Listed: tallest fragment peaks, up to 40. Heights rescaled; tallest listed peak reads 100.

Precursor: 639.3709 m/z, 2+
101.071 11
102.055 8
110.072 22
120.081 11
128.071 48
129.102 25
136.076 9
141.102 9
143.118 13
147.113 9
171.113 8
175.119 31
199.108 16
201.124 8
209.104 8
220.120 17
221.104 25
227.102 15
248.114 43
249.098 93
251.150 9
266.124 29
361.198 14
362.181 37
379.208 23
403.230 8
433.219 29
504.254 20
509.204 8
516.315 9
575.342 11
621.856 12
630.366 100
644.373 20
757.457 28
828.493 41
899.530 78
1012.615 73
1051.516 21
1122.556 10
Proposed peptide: QHLAALQIVER - 0.99
Modifications: none | Calculated monoisotopic mass: 1276.7252 Da | Precursor error: +1.6 ppm | Matched intensity: 73% | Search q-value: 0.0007 | Precursor neutral mass: 1276.727 Da
Explained peaks:
101.071 11 a1
102.055 8 Imm-E
110.072 22 Imm-H
120.081 11 n/a
128.071 48 n/a
129.102 25 n/a
136.076 9 n/a
141.102 9 n/a
143.118 13 n/a
147.113 9 n/a
171.113 8 n/a
175.119 31 y1
199.108 16 n/a
201.124 8 n/a
209.104 8 n/a
220.120 17 n/a
221.104 25 n/a
227.102 15 n/a
248.114 43 b2-H2O
249.098 93 b2-NH3
251.150 9 internal-HL
266.124 29 b2
361.198 14 b3-H2O
362.181 37 b3-NH3
379.208 23 b3
403.230 8 y3
433.219 29 b4-NH3
504.254 20 b5-NH3
509.204 8 n/a
516.315 9 y4
575.342 11 y10(2+)
621.856 12 n/a
630.366 100 precursor-H2O(2+)
644.373 20 y5
757.457 28 y6
828.493 41 y7
899.530 78 y8
1012.615 73 y9
1051.516 21 n/a
1122.556 10 n/a

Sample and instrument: The enzyme used for digestion was trypsin. Instrument: Q Exactive (fragmentation by HCD).